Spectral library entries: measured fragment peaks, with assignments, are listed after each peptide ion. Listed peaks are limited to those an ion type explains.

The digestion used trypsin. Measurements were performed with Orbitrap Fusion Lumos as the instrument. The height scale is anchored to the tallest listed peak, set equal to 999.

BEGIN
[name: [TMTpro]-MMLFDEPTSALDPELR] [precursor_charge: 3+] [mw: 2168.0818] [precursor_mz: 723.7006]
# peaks
120.080: 130 imm(F)
171.112: 62 internal-PT-CO
175.118: 47 y1
181.097: 34 internal-PT-H2O
199.107: 51 internal-PT
227.102: 27 internal-EP
235.107: 12 internal-FD-CO
245.076: 55 internal-DE
263.102: 79 internal-FD
268.129: 46 internal-PTS-H2O
271.176: 22 y2-NH3
286.138: 16 internal-PTS
288.202: 159 y2
305.214: 18 tag ion
340.187: 17 internal-PEL
357.176: 24 internal-PTSA
374.134: 13 internal-FDE-H2O
376.186: 27 internal-LFD
392.144: 20 internal-FDE
408.259: 27 a1
436.254: 187 b1
497.270: 64 y4-NH3
514.297: 999 y4
539.299: 33 a2
549.791: 28 y10²⁺
567.294: 396 b2
585.286: 24 internal-PTSALD
612.299: 11 y5-NH3
629.324: 99 y5
652.383: 51 a3
680.378: 513 b3
742.407: 134 y6
799.451: 32 a4
813.444: 113 y7
827.446: 142 b4
900.476: 205 y8
942.473: 332 b5
983.512: 15 y9-H2O
1001.523: 140 y9
1043.520: 56 a6
1071.515: 312 b6
1080.565: 48 y10-H2O
1098.575: 200 y10
1209.607: 17 y11-H2O
1342.641: 15 y12
END
ID confidence: firm, 99%

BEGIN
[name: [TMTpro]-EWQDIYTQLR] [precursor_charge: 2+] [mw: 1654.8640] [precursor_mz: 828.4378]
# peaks
175.118: 207 y1
305.212: 145 tag ion
406.259: 113 a1
434.257: 522 b1
620.329: 126 b2
793.452: 999 y6
819.421: 111 prec-H2O²⁺
863.418: 528 b4
908.477: 216 y7
976.503: 216 b5
1036.532: 278 y8
1222.618: 528 y9
END
ID confidence: firm, 99%

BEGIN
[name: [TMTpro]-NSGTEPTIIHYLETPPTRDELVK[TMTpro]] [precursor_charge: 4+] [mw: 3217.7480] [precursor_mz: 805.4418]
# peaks
110.071: 427 imm(H)
451.320: 243 y1
550.390: 112 y2
664.357: 89 b4
668.035: 158 y14³⁺
668.370: 239 y14³⁺ M+1
677.868: 196 b10²⁺
678.367: 232 b10²⁺ M+1
679.898: 332 y9²⁺
680.405: 352 y9²⁺ M+1
730.424: 128 y10²⁺
730.925: 146 y10²⁺ M+1
793.403: 743 b5
794.951: 131 y11²⁺
795.449: 183 y11²⁺ M+1
851.488: 497 y12²⁺
851.988: 602 y12²⁺ M+1
933.020: 620 y13²⁺
933.521: 999 y13²⁺ M+1
973.493: 237 b7-H2O
974.484: 89 b7-NH3
991.506: 197 b7
1001.546: 228 y14²⁺
1002.050: 419 y14²⁺ M+1
1104.587: 160 b8
1156.158: 95 y17-H2O²⁺
1217.672: 333 b9
END
ID confidence: firm, 99%

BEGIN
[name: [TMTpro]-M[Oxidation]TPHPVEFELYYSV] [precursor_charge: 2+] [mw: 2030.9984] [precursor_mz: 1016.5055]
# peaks
136.076: 59 imm(Y)
205.118: 39 y2
326.170: 111 internal-PVE
473.240: 47 internal-PVEF
489.299: 56 b2-CH4SO
553.298: 67 b2
556.789: 319 b7²⁺
602.282: 113 internal-PVEFE
630.324: 178 b8²⁺
630.826: 245 b8²⁺ M+1
694.845: 745 b9²⁺
695.347: 999 b9²⁺ M+1
723.411: 208 b4-CH4SO
751.386: 308 b10²⁺
751.888: 515 b10²⁺ M+1
787.410: 348 b4
832.918: 38 b11²⁺
983.525: 19 b6
1048.577: 21 b7-CH4SO
1501.778: 24 b10
END
ID confidence: firm, 99%

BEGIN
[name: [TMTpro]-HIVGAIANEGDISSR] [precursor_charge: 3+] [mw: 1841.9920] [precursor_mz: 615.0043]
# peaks
221.641: 115 b1²⁺
278.184: 126 b2²⁺
305.215: 284 tag ion
356.227: 954 b4²⁺
391.745: 581 b5²⁺
414.279: 135 a1
442.273: 999 b1
448.289: 98 b6²⁺
462.266: 354 y4
527.359: 73 a2
555.357: 283 b2
634.315: 241 y6
654.426: 102 b3
711.448: 97 b4
763.358: 103 y7
782.483: 194 b5
877.401: 287 y8
931.412: 105 y9-NH3
948.436: 405 y9
1189.580: 196 y12
END
ID confidence: firm, 99%

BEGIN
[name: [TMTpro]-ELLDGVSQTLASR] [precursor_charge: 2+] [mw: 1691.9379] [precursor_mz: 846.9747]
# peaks
305.215: 65 tag ion
316.161: 26 y3-NH3
406.261: 54 a1
434.257: 301 b1
519.346: 26 a2
547.343: 188 b2
660.426: 136 b3
675.374: 36 y6
762.411: 98 y7
775.452: 348 b4
832.470: 124 b5
837.964: 121 prec-H2O²⁺
838.454: 40 prec-NH3²⁺
861.468: 28 y8
900.487: 46 y9-H2O
903.548: 56 a6
918.498: 999 y9
931.539: 145 b6
1016.503: 25 y10-NH3
1018.572: 26 b7
1033.528: 194 y10
1128.614: 29 b8-H2O
1229.669: 34 b9-H2O
1247.683: 31 b9
1259.693: 273 y12
1360.771: 28 b10
END
ID confidence: firm, 99%